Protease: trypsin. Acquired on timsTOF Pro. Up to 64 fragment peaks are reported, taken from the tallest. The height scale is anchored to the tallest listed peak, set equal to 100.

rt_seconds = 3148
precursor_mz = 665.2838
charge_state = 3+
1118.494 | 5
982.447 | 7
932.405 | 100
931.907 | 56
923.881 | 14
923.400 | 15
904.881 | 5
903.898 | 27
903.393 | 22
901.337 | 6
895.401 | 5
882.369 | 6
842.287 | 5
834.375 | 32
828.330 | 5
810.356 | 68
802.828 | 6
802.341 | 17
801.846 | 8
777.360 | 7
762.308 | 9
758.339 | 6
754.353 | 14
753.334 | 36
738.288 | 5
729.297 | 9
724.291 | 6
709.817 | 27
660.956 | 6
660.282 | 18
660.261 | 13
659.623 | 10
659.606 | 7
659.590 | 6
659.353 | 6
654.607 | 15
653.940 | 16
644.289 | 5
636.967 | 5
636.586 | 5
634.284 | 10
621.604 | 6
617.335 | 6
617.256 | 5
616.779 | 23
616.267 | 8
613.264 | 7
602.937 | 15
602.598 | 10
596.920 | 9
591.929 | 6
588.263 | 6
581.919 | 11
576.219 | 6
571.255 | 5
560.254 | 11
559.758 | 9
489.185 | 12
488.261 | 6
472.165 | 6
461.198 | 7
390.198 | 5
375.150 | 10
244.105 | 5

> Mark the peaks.
390.198 [y3 +NEK] | 617.335 [y5 +NI] | 777.360 [y6 +C(cam)] | 834.375 [y7 +G] | 1118.494 [y9 +HF] | 559.758 [y9++] | 616.779 [y10++ +N] | 709.817 [y11++ +W] | 753.334 [y12++ +S] | 810.356 [y13++ +N] | 903.393 [y14++ +W] | 602.598 [y14+++] | 931.907 [y15++ +G] | 621.604 [y15+++] | 375.150 [b3 +MGW] | 489.185 [b4 +N] | 576.219 [b5 +S] | 762.308 [b6 +W] | 802.828 [b13++] | 801.846 [y13-NH3++] | 923.400 [y15-NH3++] | 472.165 [b4-NH3] | 461.198 [a4] | 659.606 [parent-NH3+++] | 560.254 [y9++ iso1] | 602.937 [y14+++ iso1] | 903.898 [y14++ iso1] | 932.405 [y15++ iso1]

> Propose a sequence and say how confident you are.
{"MGWNSWNHFGC(cam)NINEK": "near certain"}